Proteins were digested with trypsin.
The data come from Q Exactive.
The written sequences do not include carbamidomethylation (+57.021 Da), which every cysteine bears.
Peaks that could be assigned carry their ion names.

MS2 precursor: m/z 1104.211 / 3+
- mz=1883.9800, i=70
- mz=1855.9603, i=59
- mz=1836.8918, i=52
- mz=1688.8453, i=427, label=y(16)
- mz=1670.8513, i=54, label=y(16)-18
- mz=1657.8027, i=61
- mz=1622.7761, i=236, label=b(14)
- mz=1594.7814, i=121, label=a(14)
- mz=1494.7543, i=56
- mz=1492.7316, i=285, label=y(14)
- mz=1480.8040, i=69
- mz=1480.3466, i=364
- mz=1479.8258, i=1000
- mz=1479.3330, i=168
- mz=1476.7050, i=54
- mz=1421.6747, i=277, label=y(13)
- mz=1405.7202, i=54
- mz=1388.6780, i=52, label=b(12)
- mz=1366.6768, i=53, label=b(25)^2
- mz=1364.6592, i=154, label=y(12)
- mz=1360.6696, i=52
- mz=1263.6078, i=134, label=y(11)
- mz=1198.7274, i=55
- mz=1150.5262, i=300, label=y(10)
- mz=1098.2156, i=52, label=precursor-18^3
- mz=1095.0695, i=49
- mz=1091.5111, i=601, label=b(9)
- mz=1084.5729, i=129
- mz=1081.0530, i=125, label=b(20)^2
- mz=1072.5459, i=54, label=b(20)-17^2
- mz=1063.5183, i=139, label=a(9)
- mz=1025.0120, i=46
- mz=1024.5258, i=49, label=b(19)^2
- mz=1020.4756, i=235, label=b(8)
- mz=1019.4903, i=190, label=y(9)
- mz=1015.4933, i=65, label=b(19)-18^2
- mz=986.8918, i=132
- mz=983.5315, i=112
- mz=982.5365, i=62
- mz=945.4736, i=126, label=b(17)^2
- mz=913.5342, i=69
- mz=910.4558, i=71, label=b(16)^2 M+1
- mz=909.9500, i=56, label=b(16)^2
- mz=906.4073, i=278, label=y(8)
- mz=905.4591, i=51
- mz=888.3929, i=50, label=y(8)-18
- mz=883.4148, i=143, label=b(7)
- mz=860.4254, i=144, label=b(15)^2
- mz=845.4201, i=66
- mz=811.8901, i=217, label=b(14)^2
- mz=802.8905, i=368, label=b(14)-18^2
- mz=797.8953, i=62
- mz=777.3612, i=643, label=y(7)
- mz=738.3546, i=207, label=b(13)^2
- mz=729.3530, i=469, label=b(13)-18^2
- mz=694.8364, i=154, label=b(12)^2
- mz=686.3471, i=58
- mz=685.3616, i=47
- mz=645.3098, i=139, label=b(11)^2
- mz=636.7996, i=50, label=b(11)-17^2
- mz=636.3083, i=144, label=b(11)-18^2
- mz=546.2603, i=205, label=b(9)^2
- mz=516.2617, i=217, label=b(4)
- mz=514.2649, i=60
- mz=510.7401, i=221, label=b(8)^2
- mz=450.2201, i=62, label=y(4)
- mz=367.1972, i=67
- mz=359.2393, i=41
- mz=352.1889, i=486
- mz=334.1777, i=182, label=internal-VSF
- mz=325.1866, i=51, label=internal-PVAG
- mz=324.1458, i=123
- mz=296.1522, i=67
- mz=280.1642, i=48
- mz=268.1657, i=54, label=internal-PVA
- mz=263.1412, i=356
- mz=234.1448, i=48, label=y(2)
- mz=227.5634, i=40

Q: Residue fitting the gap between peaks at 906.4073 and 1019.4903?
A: The gap equals 113.0830 and corresponds to leucine or isoleucine (L/I), which has a residue mass of 113.0841.

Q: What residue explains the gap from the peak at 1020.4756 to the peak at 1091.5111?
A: Observed 71.0355, residue mass 71.0371, matched to alanine (A).

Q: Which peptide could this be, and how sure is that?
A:
1. RLMDYGFHAPTVSFPVAGTLMIEPTESESK (0.99)